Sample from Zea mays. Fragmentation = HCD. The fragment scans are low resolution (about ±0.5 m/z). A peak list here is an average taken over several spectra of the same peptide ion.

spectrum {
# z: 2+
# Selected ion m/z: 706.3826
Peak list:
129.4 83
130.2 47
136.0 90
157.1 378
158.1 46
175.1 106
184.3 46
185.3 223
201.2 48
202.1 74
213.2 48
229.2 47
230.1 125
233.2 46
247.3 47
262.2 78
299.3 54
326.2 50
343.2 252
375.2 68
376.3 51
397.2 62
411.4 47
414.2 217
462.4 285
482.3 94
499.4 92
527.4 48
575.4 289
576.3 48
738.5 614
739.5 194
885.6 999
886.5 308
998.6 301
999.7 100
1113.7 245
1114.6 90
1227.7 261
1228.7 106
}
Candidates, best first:
1. ALNDLFYISLSR: 0.99
Modified residues: none; Calculated mass: 1410.7507 Da; Intensity explained: 82%
Fragment assignments:
136.0	imm. Y
157.1	a2
175.1	y1
185.3	b2
262.2	y2
299.3	b3
375.2	y3
397.2	b4-NH3
414.2	b4
462.4	y4
499.4	a5
527.4	b5
575.4	y5
576.3	y5 isotope
738.5	y6
739.5	y6 isotope
885.6	y7
886.5	y7 isotope
998.6	y8
999.7	y8 isotope
1113.7	y9
1114.6	y9 isotope
1227.7	y10
1228.7	y10 isotope